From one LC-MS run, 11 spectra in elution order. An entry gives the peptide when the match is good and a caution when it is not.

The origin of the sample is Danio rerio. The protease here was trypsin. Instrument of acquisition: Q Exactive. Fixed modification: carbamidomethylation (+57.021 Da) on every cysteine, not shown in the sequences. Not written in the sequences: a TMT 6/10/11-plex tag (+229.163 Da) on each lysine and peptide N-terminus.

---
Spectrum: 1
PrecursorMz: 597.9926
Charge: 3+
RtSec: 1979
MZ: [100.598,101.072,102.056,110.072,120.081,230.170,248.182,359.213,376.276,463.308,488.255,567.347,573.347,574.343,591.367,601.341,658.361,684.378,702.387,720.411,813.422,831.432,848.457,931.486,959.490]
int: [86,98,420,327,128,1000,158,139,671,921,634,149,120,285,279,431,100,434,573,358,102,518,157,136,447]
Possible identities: {"EELTEQLEQSK": 0.99}
Modifications: only the fixed ones; Matched intensity: 86%; Termini: one end was not made by the enzyme
What each peak is: 101.072 (imm Q); 102.056 (imm E); 230.170 (intact tag); 359.213 (b1); 376.276 (y1); 463.308 (y2); 488.255 (b2); 573.347 (a3); 574.343 (y3-NH3); 591.367 (y3); 601.341 (b3); 684.378 (b4-H2O); 702.387 (b4); 720.411 (y4); 813.422 (b5-H2O); 831.432 (b5); 959.490 (b6)

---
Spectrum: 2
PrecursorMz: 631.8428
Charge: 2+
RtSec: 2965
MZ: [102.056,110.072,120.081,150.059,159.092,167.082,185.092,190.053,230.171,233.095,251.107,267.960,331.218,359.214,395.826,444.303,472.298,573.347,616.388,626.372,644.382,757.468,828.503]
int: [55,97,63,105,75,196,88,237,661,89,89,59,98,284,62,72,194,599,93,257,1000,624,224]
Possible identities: {"EITALAPSTM": 0.99}
Modifications: only the fixed ones; Matched intensity: 89%; Termini: one end was not made by the enzyme
What each peak is: 102.056 (imm E); 150.059 (y1); 167.082 (int(PS-H2O)); 185.092 (int(PS)); 230.171 (intact tag); 233.095 (y2-H2O); 251.107 (y2); 331.218 (a1); 359.214 (b1); 444.303 (a2); 472.298 (b2); 573.347 (b3); 616.388 (a4); 626.372 (b4-H2O); 644.382 (b4); 757.468 (b5); 828.503 (b6)

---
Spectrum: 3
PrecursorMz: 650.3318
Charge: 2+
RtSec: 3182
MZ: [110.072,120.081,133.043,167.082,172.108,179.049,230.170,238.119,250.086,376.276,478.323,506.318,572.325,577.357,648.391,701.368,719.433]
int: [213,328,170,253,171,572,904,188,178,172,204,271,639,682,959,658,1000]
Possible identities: {"YIAAAFPSAC": 0.99}
Modifications: only the fixed ones; Matched intensity: 70%; Termini: one end was not made by the enzyme
What each peak is: 120.081 (imm F); 133.043 (imm C(cam)); 179.049 (y1); 230.170 (intact tag); 250.086 (y2); 478.323 (a2); 506.318 (b2); 577.357 (b3); 648.391 (b4); 719.433 (b5)

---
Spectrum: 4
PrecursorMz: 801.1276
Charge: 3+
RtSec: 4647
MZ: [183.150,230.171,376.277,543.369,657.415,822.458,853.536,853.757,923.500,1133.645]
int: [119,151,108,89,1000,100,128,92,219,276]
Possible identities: {"IISNPVNSTIPITSEVMK": 0.90}
Modifications: only the fixed ones; Matched intensity: 91%; Termini: one end was not made by the enzyme
What each peak is: 230.171 (intact tag); 376.277 (y1); 543.369 (b3); 657.415 (b4); 822.458 (y5); 853.536 (b6); 923.500 (y6); 1133.645 (y8)

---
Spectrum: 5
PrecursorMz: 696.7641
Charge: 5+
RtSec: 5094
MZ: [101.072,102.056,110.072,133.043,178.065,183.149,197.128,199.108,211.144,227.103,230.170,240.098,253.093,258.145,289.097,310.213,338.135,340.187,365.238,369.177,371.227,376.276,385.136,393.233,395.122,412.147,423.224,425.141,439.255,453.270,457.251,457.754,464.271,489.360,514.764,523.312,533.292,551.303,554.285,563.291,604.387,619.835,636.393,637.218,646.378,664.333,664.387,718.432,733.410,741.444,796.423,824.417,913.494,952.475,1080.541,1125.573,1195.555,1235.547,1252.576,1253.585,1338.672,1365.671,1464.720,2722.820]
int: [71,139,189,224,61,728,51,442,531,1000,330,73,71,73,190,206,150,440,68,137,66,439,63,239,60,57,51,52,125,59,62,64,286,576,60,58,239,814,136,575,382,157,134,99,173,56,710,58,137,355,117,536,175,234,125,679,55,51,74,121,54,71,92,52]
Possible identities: {"YASICQQN[Deamidated]GLVPIVEPEILPDGDHDLK": 0.98}
Modifications: deamidation on N8; Matched intensity: 91%
What each peak is: 101.072 (imm Q); 102.056 (imm E); 110.072 (imm H); 133.043 (imm C(cam)); 183.149 (int(PI-CO)); 197.128 (int(VP)); 199.108 (int(EP-CO)); 211.144 (int(PI)); 227.103 (int(EP)); 230.170 (intact tag); 253.093 (int(DH)); 289.097 (int(CQ)); 310.213 (int(LVP)); 340.187 (int(PEI)); 365.238 (a1); 371.227 (y4^2); 376.276 (y1); 385.136 (int(PDGD)); 393.233 (b1); 425.141 (int(DGDH)); 439.255 (int(PIVE)); 453.270 (int(PEIL)); 457.251 (y6^2); 457.754 (y6^2 13C); 464.271 (b2); 489.360 (y2); 514.764 (y7^2); 523.312 (a3); 533.292 (b3-H2O); 551.303 (b3); 554.285 (y8-H2O^2); 563.291 (y8^2); 604.387 (y3); 619.835 (y9^2); 636.393 (a4); 637.218 (int(PDGDHD)); 646.378 (b4-H2O); 664.387 (b4); 741.444 (y4); 796.423 (a5); 824.417 (b5); 913.494 (y6); 952.475 (b6); 1080.541 (b7); 1125.573 (y8); 1195.555 (b8); 1235.547 (b9-NH3); 1252.576 (b9); 1365.671 (b10)

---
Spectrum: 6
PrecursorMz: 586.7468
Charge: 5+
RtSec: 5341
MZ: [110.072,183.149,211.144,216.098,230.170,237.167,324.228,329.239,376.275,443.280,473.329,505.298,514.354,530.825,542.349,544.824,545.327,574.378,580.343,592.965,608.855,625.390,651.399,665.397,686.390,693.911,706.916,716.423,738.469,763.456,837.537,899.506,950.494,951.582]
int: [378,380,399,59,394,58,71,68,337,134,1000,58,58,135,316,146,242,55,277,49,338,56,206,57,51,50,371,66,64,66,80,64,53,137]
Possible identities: {"VNVPVVGGHAGITIIPLISQCTPK selected as M+1": 0.98}
Modifications: only the fixed ones; Matched intensity: 87%
What each peak is: 110.072 (imm H); 183.149 (int(IP-CO)); 211.144 (int(IP)); 216.098 (int(SQ)); 230.170 (intact tag); 237.167 (y2^2); 324.228 (int(IIP)); 329.239 (b1); 376.275 (y1); 443.280 (b2); 473.329 (y2); 514.354 (a3); 542.349 (b3); 544.824 (b9^2); 545.327 (b9^2 13C); 574.378 (y3); 580.343 (b10^2); 608.855 (b11^2); 665.397 (b12^2); 706.916 (b13-H2O^2); 738.469 (b5); 763.456 (b14-H2O^2); 837.537 (b6); 951.582 (b8)

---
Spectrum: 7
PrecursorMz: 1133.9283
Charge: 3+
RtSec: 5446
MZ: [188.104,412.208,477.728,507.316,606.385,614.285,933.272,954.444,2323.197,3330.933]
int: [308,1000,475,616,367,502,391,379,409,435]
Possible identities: {"HCPQAMICIISNPVNSTIPITSEVMK selected as M+1": 0.55}
What each peak is: 412.208 (b5^2); 477.728 (b6^2); 507.316 (y2); 606.385 (y3); 614.285 (b8^2); 954.444 (b6)

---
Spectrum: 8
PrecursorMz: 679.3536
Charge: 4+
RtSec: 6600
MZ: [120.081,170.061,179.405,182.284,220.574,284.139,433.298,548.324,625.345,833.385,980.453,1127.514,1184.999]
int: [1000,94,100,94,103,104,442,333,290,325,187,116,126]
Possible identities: {"DTN[Deamidated]GSQFFITTVQTPWLDGK": 0.80}
What each peak is: 120.081 (imm F); 284.139 (int(PW)); 433.298 (y2); 548.324 (y3); 833.385 (b6); 980.453 (b7); 1127.514 (b8)

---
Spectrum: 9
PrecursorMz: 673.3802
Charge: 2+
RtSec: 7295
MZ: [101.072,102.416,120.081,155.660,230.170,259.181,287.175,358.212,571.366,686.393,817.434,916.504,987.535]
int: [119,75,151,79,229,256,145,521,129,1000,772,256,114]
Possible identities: {"LIDDMVAQVL": 0.99}
Modifications: only the fixed ones; Matched intensity: 68%; Termini: one end was not made by the enzyme
What each peak is: 101.072 (imm Q); 230.170 (intact tag); 571.366 (b3); 686.393 (b4); 817.434 (b5); 916.504 (b6); 987.535 (b7)

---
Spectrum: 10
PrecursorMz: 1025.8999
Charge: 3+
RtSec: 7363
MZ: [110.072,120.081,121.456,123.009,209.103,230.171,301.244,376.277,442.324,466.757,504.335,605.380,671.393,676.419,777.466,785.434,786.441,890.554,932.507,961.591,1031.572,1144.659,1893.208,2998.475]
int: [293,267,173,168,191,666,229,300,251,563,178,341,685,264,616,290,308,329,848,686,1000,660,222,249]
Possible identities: {"VINDNFVIVEGLM[Oxidation]STVHAITATQK selected as M+1": 0.80, "VINDNFVIVEGLMSTVH[Oxidation]AITATQK selected as M+1": 0.15}
The doubt is over which residue is modified.
What each peak is (best match): 110.072 (imm H); 120.081 (imm F); 209.103 (int(HA)); 230.171 (intact tag); 301.244 (a1); 376.277 (y1); 442.324 (b2); 504.335 (y2); 605.380 (y3); 671.393 (b4); 676.419 (y4); 777.466 (y5); 785.434 (b5); 786.441 (b5 13C); 890.554 (y6); 932.507 (b6); 961.591 (y7); 1031.572 (b7); 1144.659 (b8)

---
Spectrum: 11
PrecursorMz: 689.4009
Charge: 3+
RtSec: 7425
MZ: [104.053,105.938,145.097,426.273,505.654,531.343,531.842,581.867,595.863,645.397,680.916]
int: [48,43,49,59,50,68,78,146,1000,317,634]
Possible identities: {"KYTPLEVAMATVTAL": 0.90}
Modifications: only the fixed ones; Matched intensity: 88%; Termini: one end was not made by the enzyme
What each peak is: 104.053 (imm M); 426.273 (b3^2); 531.343 (b5^2); 531.842 (b5^2 13C); 595.863 (b6^2); 645.397 (b7^2); 680.916 (b8^2)